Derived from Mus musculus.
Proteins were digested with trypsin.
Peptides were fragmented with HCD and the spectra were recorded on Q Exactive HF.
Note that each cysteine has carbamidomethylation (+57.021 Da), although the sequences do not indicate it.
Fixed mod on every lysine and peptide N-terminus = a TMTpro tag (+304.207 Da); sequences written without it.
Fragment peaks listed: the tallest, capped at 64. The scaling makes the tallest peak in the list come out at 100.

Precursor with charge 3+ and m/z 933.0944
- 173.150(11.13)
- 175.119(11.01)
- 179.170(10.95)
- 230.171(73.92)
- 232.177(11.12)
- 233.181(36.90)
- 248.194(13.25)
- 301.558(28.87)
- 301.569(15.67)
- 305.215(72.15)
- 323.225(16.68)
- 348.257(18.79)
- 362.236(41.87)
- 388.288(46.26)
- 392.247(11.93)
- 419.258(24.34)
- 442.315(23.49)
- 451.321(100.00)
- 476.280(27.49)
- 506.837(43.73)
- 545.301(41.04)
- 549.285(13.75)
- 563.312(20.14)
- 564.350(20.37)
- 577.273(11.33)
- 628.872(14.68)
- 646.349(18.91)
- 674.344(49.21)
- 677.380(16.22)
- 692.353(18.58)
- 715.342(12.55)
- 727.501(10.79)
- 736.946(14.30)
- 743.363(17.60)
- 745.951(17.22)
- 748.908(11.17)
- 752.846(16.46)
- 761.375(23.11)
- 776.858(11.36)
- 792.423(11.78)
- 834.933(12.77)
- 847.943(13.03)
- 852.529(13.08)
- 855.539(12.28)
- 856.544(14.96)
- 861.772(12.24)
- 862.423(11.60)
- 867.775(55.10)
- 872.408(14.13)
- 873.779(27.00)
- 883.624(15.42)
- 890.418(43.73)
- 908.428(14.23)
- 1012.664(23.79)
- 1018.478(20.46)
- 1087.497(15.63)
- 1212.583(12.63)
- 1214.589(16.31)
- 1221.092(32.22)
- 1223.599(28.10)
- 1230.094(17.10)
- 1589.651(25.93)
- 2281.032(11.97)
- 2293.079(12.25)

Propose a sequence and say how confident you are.
1. GGGSES[+79.9663]EQS[+79.9663]EEEDEKK: high, 99%

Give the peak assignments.
451.321: y1
883.624: y2
442.315: y2^2
1012.664: y3
506.837: y3^2
564.350: y4^2
628.872: y5^2
362.236: b1
419.258: b2
476.280: b3
563.312: b4
692.353: b5
748.908: y7-H2O^2
792.423: y8-H3PO4^2
2281.032: y14-H3PO4
545.301: b4-H2O
674.344: b5-H2O
761.375: b6-H3PO4
890.418: b7-H3PO4
1018.478: b8-H3PO4
677.380: internal DEK
305.215: tag ion